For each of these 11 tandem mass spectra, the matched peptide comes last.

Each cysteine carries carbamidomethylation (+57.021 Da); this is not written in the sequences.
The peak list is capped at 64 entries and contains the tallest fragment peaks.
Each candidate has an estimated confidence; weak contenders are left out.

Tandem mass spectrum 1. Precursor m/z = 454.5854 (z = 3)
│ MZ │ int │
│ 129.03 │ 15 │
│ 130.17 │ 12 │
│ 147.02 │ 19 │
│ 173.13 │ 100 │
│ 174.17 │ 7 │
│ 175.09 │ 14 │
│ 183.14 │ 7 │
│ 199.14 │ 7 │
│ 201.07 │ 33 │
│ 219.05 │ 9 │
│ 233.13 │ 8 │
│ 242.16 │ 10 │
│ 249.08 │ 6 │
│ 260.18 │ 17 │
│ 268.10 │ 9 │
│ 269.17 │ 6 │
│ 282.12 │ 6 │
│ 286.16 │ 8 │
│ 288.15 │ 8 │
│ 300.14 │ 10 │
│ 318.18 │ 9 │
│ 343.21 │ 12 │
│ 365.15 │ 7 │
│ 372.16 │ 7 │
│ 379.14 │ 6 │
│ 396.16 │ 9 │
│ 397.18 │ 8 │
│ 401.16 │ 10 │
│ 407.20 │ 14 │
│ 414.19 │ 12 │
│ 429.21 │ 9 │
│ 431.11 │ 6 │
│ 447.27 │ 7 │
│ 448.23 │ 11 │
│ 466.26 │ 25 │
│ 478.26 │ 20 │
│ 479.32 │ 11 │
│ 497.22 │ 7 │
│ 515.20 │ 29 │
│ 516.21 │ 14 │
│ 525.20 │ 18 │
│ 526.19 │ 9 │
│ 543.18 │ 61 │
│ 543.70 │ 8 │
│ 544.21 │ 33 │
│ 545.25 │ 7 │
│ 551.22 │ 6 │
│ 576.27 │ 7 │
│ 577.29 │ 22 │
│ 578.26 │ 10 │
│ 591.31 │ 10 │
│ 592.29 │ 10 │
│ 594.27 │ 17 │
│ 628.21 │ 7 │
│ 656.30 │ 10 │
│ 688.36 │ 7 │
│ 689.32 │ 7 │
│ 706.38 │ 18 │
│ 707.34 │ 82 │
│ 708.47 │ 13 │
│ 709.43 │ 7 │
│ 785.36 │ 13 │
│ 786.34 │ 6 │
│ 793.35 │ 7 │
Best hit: ERQEIEVAFIK (near certain, 99%)
Fragment matches: y1-H2O at 129.03; y1 at 147.02; y2-H2O at 242.16; y2 at 260.18; b2-H2O at 268.10; b2 at 286.16; b3-H2O at 396.16; y3 at 407.20; b3 at 414.19; y4 at 478.26; a4 at 515.20; b4-H2O at 525.20; b4 at 543.18; y5 at 577.29; y5 isotope at 578.26; b5 at 656.30; y6-H2O at 688.36; y6-NH3 at 689.32; y6 at 706.38; b6 at 785.36; b6 isotope at 786.34

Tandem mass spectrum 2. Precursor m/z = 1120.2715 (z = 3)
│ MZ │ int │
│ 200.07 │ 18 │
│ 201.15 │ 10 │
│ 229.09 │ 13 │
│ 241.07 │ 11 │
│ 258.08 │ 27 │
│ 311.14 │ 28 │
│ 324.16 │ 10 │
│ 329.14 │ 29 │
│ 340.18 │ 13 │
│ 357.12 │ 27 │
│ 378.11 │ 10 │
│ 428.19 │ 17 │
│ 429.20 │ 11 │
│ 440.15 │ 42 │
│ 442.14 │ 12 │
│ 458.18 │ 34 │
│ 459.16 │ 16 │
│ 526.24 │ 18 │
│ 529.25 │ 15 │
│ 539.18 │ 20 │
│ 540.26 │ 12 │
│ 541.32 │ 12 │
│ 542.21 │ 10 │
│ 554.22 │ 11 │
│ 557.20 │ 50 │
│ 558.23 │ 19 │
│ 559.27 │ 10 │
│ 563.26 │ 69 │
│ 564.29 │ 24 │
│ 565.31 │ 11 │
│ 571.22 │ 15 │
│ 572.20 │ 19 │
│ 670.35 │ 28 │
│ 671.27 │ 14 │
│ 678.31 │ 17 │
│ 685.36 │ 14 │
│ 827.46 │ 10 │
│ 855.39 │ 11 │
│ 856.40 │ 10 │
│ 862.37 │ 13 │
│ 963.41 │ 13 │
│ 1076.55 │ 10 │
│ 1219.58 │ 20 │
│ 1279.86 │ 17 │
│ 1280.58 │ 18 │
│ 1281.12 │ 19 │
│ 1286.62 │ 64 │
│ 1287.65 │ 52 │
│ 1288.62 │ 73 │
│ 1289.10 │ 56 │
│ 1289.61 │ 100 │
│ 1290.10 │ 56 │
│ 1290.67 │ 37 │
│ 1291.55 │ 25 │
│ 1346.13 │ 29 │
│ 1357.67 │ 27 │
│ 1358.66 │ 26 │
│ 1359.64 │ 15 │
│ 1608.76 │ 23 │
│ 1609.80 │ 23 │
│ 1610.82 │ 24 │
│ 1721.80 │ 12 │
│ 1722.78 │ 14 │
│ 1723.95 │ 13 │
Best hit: EAQEVILPSTTGQLGILGGHAPLLTALDTGVMR (very likely, 90%)
Fragment matches: b3-H2O at 311.14; b3 at 329.14; b4-H2O at 440.15; b4 at 458.18; a5 at 529.25; b5-H2O at 539.18; b5 at 557.20; b5 isotope at 558.23; y5 at 563.26; y5 isotope at 564.29; b6 at 670.35; b6 isotope at 671.27; y6 at 678.31; y8 at 862.37; y9 at 963.41; y10 at 1076.55; y26-H2O++ at 1279.86; y12 at 1286.62; y12 isotope at 1287.65; y26++ at 1288.62; y13 at 1357.67; y13 isotope at 1358.66; y16 at 1608.76; y16 isotope at 1609.80; y17 at 1721.80; y17 isotope at 1722.78

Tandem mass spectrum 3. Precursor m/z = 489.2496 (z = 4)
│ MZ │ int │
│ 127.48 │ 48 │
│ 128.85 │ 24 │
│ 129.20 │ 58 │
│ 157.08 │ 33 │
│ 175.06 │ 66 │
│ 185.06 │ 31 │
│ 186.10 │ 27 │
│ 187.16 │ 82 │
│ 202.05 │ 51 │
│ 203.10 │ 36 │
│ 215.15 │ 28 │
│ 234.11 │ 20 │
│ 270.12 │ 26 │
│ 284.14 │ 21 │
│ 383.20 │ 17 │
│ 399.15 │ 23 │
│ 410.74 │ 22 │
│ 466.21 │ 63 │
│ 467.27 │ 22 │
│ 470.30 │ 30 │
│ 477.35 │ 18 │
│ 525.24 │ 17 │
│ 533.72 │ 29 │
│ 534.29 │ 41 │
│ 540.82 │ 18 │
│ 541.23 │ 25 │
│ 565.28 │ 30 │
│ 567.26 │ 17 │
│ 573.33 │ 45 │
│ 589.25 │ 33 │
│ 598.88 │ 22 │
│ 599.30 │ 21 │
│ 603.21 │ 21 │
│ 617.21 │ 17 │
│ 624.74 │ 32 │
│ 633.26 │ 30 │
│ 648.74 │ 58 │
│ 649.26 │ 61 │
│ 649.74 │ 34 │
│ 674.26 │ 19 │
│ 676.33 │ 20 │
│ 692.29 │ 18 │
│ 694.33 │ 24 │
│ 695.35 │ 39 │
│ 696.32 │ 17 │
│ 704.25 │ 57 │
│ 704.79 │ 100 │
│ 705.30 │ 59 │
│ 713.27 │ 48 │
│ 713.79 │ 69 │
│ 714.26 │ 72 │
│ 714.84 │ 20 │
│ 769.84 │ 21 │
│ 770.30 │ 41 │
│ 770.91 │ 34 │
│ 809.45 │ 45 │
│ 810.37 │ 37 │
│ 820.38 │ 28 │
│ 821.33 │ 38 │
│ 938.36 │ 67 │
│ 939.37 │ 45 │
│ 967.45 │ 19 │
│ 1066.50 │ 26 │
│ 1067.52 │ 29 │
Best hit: SNLTIETEKEDEVYKR (near certain, 99%)
Fragment matches: y1-H2O at 157.08; y1 at 175.06; b2 at 202.05; b4-NH3 or y9+++ at 399.15; y3 at 466.21; y3 isotope at 467.27; y8-NH3++ or y8-H2O++ at 525.24; y8++ at 533.72; y4 at 565.28; b10++ at 573.33; y10++ at 649.26; y5-H2O at 676.33; y5 at 694.33; b12++ at 695.35; y11++ at 713.79; y12++ at 770.30; y6 at 809.45; y13++ at 820.38; y7 at 938.36; y7 isotope at 939.37; y8 at 1066.50

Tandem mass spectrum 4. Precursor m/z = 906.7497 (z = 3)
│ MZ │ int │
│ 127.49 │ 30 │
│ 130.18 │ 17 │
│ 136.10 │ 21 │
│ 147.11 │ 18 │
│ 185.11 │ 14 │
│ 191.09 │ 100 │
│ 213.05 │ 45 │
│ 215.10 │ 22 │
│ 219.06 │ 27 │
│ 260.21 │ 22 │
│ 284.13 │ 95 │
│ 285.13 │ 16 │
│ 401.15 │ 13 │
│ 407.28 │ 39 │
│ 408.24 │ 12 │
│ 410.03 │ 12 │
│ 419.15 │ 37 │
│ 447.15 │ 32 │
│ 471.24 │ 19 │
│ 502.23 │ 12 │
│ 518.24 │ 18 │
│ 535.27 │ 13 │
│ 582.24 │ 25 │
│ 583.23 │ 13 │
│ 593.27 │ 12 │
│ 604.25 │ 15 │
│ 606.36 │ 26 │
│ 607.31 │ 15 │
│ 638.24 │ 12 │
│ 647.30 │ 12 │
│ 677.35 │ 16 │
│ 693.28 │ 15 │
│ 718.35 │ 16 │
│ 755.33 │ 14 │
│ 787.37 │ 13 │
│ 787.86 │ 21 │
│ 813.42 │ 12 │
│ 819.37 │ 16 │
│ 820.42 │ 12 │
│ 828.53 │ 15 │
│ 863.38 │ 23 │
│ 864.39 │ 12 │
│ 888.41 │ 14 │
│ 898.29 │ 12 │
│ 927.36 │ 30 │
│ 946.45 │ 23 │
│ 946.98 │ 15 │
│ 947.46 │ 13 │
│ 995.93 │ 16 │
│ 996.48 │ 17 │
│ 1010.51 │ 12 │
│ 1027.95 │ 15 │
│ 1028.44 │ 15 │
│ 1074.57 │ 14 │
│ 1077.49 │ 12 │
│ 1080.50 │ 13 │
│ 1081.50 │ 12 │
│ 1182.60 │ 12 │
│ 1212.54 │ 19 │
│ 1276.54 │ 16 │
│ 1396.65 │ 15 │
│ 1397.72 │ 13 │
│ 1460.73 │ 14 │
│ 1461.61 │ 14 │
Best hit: M(ox)APDAYYTTDIGQHQM(ox)WAAQFLK (near certain, 99%)
Fragment matches: Y immonium at 136.10; y1 at 147.11; a2 at 191.09; b2 at 219.06; y2 at 260.21; y3 at 407.28; y3 isotope at 408.24; b5 at 502.23; y4 at 535.27; y5 at 606.36; b6-H2O at 647.30; y6 at 677.35; y13++ at 787.86; y7 at 863.38; y7 isotope at 864.39; y16++ at 946.45; y8 at 1010.51; y17++ at 1027.95; y12 at 1460.73; y12 isotope at 1461.61

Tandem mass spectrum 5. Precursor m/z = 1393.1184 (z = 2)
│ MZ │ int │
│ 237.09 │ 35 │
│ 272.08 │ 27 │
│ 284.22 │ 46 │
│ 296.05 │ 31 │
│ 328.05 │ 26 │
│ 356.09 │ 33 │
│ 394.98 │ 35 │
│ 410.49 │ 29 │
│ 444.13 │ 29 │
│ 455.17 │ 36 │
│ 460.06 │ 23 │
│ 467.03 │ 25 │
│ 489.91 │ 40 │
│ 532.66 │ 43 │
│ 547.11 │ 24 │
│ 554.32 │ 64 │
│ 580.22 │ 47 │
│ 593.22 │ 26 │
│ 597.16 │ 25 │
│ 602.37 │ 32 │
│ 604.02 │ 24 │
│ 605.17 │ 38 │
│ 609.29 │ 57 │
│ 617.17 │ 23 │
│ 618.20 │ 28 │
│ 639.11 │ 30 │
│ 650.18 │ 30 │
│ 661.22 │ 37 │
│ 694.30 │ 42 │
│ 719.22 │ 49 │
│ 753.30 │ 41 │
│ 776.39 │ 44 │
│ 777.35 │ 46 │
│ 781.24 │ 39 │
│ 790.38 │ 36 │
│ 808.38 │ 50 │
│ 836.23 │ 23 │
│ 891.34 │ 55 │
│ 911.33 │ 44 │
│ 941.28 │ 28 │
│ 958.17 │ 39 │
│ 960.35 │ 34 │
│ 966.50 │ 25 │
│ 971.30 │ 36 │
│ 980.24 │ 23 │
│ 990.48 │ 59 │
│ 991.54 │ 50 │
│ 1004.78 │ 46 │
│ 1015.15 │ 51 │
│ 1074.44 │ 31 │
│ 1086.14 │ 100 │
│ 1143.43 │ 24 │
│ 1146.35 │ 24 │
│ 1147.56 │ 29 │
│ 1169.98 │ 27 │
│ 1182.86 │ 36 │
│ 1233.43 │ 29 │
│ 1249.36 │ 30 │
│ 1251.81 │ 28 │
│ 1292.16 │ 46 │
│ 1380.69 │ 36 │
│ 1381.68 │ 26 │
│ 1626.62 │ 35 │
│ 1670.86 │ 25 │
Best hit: LTTYSSPEESM(ox)YAYGVVDGTGGGNWK (very likely, 90%)
Fragment matches: y6 at 618.20; y7 at 719.22; y8 at 776.39; y9 at 891.34; y10 at 990.48; y12 at 1146.35; y14 at 1380.69; y14 isotope at 1381.68

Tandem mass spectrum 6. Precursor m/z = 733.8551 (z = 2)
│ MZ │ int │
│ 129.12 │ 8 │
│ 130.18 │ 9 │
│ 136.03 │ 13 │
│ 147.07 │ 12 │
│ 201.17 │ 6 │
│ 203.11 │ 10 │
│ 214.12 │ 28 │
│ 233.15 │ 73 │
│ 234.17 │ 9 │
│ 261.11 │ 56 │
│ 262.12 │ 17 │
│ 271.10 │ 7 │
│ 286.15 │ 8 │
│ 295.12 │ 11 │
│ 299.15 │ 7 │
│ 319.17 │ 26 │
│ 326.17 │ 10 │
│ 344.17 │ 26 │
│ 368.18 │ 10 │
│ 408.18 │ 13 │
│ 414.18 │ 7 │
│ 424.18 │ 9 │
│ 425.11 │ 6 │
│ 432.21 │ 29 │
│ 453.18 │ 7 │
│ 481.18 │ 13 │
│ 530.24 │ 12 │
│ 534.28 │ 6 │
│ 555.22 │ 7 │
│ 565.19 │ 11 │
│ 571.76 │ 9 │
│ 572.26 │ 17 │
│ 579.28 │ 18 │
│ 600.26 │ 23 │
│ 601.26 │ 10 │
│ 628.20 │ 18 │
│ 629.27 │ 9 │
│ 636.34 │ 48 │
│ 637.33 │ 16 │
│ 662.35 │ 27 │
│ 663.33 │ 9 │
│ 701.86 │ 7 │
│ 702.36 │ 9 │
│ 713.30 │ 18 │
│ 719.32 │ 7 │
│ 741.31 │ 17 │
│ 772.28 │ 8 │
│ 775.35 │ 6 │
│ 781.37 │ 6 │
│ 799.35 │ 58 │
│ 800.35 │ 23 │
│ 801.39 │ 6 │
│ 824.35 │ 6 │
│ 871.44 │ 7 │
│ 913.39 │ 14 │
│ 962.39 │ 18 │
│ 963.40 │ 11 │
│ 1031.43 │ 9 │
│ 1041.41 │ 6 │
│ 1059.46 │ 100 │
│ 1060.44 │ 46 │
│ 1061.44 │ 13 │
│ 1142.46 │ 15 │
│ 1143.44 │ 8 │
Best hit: IFM(ox)PYYGFLGDK (near certain, 99%)
Fragment matches: y1-H2O at 129.12; Y immonium at 136.03; y1 at 147.07; a2 at 233.15; b2 at 261.11; y2 at 262.12; y3 at 319.17; b3 at 408.18; y4-H2O at 414.18; y4 at 432.21; y9++ at 530.24; y5 at 579.28; y6 at 636.34; y6 isotope at 637.33; y7-H2O at 781.37; y7 at 799.35; y7 isotope at 800.35; b7-NH3 at 871.44; y8 at 962.39; y8 isotope at 963.40; y9-H2O at 1041.41; y9 at 1059.46; y9 isotope at 1060.44

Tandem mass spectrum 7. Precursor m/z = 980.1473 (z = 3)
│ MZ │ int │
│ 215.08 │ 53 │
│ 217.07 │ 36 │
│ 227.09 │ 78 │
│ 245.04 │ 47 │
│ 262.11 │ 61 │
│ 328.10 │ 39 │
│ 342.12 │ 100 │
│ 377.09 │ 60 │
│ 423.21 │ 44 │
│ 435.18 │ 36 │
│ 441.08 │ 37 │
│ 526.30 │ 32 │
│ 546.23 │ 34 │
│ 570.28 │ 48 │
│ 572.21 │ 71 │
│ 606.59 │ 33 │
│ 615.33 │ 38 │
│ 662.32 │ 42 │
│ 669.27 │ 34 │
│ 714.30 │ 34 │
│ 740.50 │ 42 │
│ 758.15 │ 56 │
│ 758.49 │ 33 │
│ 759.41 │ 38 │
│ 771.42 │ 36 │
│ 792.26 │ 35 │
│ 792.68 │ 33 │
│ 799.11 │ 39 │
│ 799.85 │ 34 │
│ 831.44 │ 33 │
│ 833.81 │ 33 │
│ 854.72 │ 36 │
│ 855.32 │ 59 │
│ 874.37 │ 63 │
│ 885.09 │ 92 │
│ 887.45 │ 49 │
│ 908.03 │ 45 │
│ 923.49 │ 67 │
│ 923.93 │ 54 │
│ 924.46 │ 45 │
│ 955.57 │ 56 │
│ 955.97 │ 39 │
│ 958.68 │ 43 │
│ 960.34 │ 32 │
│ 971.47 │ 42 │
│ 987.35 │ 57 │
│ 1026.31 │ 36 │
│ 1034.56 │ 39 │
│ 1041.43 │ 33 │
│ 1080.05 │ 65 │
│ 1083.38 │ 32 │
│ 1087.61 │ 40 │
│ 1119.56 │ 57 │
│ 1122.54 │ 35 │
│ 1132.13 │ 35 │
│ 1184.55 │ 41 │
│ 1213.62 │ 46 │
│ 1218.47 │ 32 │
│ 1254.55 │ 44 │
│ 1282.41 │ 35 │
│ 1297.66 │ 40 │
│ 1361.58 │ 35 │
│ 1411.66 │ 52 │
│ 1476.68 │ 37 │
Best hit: FNDPEIDVVPSHINLM(ox)DVEGELNGLR (very likely, 90%)
Fragment matches: b2 at 262.11; b3 at 377.09; y5 at 572.21; y7 at 758.15; b7 at 831.44; y8 at 887.45; y17++ at 955.57; b20++ at 1119.56; b11 at 1213.62; b23++ at 1297.66; y12 at 1361.58

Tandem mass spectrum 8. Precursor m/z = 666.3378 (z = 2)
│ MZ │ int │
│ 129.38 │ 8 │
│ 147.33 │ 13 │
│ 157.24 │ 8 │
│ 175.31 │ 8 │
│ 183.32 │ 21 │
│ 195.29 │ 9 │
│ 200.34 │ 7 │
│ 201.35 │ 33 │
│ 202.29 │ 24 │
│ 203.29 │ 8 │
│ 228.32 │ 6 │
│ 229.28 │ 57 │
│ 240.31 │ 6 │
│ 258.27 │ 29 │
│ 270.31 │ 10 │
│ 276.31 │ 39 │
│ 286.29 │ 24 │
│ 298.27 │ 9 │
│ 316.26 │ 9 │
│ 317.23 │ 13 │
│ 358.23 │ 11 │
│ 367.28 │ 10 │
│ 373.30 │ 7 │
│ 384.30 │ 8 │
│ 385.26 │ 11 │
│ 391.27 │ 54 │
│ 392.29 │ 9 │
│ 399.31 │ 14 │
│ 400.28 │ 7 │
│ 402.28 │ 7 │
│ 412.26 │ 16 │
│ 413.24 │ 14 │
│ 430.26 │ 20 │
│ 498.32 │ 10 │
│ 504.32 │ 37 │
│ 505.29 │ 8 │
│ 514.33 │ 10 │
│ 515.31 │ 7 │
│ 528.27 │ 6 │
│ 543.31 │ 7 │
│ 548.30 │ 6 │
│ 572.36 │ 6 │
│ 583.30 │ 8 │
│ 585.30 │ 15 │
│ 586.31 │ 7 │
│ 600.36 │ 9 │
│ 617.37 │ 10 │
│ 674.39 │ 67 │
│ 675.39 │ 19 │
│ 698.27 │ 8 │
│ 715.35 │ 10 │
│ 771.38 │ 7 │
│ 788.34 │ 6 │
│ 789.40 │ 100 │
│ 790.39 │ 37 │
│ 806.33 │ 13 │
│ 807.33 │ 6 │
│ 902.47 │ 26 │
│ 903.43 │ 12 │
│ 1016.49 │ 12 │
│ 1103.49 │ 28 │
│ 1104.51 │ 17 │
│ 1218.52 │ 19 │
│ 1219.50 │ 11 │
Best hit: IDSNIDGLIDEK (near certain, 99%)
Fragment matches: y1 at 147.33; a2 at 201.35; b2 at 229.28; y2-H2O at 258.27; y2 at 276.31; b3-H2O at 298.27; b3 at 316.26; y3-H2O at 373.30; y3 at 391.27; y3 isotope at 392.29; a4 at 402.28; b4-H2O at 412.26; b4 at 430.26; y4 at 504.32; y4 isotope at 505.29; b5 at 543.31; y5-NH3 at 600.36; y5 at 617.37; y6 at 674.39; y6 isotope at 675.39; b7-NH3 at 698.27; b7 at 715.35; y7-H2O at 771.38; y7 at 789.40; y7 isotope at 790.39; y8 at 902.47; y8 isotope at 903.43; y9 at 1016.49; y10 at 1103.49; y10 isotope at 1104.51; y11 at 1218.52; y11 isotope at 1219.50

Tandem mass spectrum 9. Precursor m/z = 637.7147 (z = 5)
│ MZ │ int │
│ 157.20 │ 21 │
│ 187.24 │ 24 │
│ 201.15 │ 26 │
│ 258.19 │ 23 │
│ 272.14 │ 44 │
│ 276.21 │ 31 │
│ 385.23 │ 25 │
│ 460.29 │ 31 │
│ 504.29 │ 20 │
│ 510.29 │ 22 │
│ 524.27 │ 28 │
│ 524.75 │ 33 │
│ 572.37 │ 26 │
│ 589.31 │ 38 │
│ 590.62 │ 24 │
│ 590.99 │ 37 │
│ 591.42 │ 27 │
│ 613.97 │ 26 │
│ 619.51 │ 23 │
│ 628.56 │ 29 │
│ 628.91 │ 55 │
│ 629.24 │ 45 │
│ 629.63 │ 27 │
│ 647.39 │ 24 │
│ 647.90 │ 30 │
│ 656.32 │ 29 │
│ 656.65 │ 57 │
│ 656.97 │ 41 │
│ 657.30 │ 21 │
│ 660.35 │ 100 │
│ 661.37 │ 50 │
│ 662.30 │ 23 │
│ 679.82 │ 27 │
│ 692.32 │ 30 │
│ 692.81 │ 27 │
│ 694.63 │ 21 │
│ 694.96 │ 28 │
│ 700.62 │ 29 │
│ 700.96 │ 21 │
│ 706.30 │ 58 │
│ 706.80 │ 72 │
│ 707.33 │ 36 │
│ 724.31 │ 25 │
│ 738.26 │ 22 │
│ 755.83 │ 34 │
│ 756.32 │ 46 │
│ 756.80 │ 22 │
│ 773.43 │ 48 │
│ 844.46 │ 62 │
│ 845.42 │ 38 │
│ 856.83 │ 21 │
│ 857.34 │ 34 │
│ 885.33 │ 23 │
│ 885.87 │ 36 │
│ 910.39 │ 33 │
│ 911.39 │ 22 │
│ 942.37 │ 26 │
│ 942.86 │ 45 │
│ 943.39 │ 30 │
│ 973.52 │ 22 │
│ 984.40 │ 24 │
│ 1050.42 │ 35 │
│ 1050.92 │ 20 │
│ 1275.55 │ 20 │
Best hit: RFEAYGWHVQHVSDGNTNLEAIAEAIEK (near certain, 99%)
Fragment matches: y2-H2O at 258.19; y2 or a2 at 276.21; y4 at 460.29; b4 at 504.29; b8++ at 524.27; y5 at 589.31; b15+++ at 590.99; y6 at 660.35; y6 isotope at 661.37; b18+++ at 700.62; b11++ at 706.80; b6 at 724.31; b19+++ at 738.26; b12++ at 755.83; y7 at 773.43; y8 at 844.46; y8 isotope at 845.42; b14++ at 857.34; b15++ at 885.87; b7 at 910.39; b7 isotope at 911.39; b16++ at 942.86; y9 at 973.52; b18++ at 1050.42

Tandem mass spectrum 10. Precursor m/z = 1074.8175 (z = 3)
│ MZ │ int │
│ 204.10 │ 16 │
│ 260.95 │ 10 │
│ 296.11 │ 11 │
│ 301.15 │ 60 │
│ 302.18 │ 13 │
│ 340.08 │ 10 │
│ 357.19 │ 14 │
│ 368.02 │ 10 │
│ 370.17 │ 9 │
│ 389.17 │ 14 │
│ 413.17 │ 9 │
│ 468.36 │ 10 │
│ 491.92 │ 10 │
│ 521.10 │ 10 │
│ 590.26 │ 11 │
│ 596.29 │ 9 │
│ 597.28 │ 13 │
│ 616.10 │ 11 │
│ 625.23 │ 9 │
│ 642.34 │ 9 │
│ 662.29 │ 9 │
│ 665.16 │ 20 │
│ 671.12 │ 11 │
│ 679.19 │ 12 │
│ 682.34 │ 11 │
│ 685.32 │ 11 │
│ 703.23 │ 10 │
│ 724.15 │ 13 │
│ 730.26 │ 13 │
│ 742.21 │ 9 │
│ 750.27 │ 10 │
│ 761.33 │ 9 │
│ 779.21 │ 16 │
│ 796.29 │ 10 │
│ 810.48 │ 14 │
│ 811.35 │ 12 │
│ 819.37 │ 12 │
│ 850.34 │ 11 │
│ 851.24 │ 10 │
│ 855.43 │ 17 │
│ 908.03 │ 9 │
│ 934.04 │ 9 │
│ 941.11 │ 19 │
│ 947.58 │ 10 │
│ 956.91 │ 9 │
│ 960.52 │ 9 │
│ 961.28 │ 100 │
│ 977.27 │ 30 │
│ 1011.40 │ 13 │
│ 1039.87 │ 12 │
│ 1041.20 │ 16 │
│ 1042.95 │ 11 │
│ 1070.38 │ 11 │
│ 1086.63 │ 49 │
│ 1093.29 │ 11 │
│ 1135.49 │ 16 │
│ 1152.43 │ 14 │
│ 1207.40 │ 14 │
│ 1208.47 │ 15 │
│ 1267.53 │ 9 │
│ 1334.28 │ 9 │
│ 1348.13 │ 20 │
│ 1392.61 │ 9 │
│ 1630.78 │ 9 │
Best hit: EMVEQMKPGTVIVDMAAGQGGNCECTQPGK (very likely, 90%)
Fragment matches: y2 at 204.10; b2 at 260.95; y3 at 301.15; b11++ at 616.10; b6-H2O at 730.26; y7 at 819.37; y8-H2O at 961.28; y9 at 1093.29; y11 at 1207.40; b24++ at 1267.53; y13 at 1392.61

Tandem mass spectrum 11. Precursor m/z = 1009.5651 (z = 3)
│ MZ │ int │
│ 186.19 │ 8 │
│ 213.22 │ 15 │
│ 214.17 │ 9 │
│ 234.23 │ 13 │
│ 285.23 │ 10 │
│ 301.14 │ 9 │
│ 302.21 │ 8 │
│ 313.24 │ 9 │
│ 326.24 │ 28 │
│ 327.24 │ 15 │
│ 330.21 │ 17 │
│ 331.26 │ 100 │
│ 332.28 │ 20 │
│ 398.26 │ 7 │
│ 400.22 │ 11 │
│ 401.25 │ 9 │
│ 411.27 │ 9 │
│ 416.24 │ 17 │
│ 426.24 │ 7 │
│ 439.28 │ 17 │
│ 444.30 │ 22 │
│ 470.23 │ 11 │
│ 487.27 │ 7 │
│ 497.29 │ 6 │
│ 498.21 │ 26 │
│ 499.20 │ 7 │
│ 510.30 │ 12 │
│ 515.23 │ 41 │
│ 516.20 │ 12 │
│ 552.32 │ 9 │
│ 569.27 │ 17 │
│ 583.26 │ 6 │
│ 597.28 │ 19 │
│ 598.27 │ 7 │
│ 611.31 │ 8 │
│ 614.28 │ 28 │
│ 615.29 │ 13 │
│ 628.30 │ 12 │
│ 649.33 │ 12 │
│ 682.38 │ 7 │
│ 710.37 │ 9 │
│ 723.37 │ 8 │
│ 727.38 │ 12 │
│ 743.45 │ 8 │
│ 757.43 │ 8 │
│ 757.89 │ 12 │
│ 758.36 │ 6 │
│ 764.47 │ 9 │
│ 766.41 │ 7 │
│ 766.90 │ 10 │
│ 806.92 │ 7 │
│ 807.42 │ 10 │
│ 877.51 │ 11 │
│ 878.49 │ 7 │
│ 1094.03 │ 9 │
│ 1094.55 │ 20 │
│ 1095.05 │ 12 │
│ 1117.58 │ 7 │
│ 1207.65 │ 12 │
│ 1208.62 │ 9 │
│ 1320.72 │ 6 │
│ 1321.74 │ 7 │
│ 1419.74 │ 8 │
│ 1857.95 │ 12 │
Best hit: VDDANVIIPDILASNGVIHVIDSVIIPSK (very likely, 90%)
Fragment matches: y2 at 234.23; y3-H2O at 313.24; b3 at 330.21; y3 at 331.26; y4-H2O at 426.24; y4 at 444.30; b5-H2O at 497.29; b5-NH3 at 498.21; b5-NH3 isotope at 499.20; b5 at 515.23; b5 isotope at 516.20; b6-NH3 at 597.28; b6-NH3 isotope at 598.27; b6 at 614.28; b6 isotope at 615.29; b7 at 727.38; y7 at 743.45; b15-H2O++ at 766.90; y21++ at 1094.55; y11 at 1207.65; y11 isotope at 1208.62; y12 at 1320.72; a13 at 1321.74

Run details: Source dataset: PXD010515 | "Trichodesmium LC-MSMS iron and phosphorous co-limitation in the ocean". The sample under study is from Trichodesmium erythraeum IMS101. Sample conditions: strain: IMS101. Protease used: trypsin. Mass spectrometer used: Orbitrap Fusion. MS2 resolution: low (0.5 m/z tolerance).